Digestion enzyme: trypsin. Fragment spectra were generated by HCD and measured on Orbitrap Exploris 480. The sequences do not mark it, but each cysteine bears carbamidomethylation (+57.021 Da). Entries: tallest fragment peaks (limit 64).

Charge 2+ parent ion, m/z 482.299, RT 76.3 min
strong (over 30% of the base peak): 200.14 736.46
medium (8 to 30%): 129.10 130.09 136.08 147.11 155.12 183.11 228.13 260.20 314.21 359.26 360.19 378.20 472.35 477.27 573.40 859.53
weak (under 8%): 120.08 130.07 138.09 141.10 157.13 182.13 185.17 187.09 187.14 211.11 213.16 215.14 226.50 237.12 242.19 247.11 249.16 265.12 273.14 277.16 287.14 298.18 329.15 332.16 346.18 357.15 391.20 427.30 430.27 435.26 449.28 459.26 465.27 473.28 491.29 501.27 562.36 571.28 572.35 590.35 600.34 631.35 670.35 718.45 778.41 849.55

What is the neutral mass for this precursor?
962.583 Da, where the mass equals 2 times (m/z − 1.00728).

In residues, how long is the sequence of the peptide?
The peptide is 8 residues long.

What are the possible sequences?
{"NLYTLVLK": "99%"}

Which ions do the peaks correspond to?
{"147.11": "y1", "260.20": "y2", "359.26": "y3", "472.35": "y4", "573.40": "y5", "736.46": "y6", "849.55": "y7", "228.13": "b2", "391.20": "b3", "129.10": "y1-H2O", "130.09": "y1-NH3", "242.19": "y2-H2O", "718.45": "y6-H2O", "211.11": "b2-NH3", "200.14": "a2", "185.17": "int LV-CO", "187.14": "int TL-CO", "213.16": "int LV", "215.14": "int TL", "237.12": "int YT-CO", "247.11": "int YT-H2O", "249.16": "int LY-CO", "265.12": "int YT", "277.16": "int LY", "314.21": "int TLV", "360.19": "int LYT-H2O", "378.20": "int LYT", "427.30": "int TLVL", "477.27": "int YTLV", "136.08": "immonium Y"}

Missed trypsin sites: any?
Zero.

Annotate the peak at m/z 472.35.
m/z 472.35 is labelled y4, which refers to the last 4 residues (LVLK), charge 1+.

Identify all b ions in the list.
b2 and b3.

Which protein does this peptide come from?
60S ribosomal protein L38 (RPL38, A0ABP0BGU5, Sporothrix eucalyptigena), residues 43 to 50 (shared; other genes: 1).